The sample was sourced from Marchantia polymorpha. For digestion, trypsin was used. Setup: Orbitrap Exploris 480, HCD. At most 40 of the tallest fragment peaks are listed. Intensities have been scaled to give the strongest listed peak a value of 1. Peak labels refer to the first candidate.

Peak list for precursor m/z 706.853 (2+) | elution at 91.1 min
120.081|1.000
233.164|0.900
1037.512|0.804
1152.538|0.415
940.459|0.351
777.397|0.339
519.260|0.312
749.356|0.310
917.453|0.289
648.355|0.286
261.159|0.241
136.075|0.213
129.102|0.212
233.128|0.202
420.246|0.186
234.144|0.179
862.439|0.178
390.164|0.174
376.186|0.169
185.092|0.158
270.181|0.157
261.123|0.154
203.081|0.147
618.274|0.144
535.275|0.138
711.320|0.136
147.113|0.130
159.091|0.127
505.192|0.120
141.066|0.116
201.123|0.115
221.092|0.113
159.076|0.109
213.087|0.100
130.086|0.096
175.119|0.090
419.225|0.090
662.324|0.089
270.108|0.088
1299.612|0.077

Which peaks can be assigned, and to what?
147.113 [y1 +K], 234.144 [y2 +S], 420.246 [y4 +SV], 535.275 [y5 +D], 648.355 [y6 +L], 777.397 [y7 +E], 940.459 [y8 +Y], 1037.512 [y9 +P], 519.260 [y9++], 1152.538 [y10 +D], 1299.612 [y11 +F], 261.159 [b2 +LF], 376.186 [b3 +D], 129.102 [y1-H2O], 130.086 [y1-NH3], 233.164 [a2], 185.092 [internal DP-CO], 213.087 [internal DP], 233.128 [internal PY-CO], 261.123 [internal PY], 390.164 [internal PYE], 505.192 [internal DPYE], 618.274 [internal PYELD], 120.081 [immonium F], 136.075 [immonium Y]

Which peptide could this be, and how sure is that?
LFDPYELDSVSK
Confidence: 90%

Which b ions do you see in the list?
b2 and b3.

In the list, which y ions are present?
y1, y2, y4, y5, y6, y7, y8, y9, y10 and y11.

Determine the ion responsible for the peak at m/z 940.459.
Assignment for m/z 940.459: y8, i.e. the last 8 residues (YELDSVSK), charge 1+.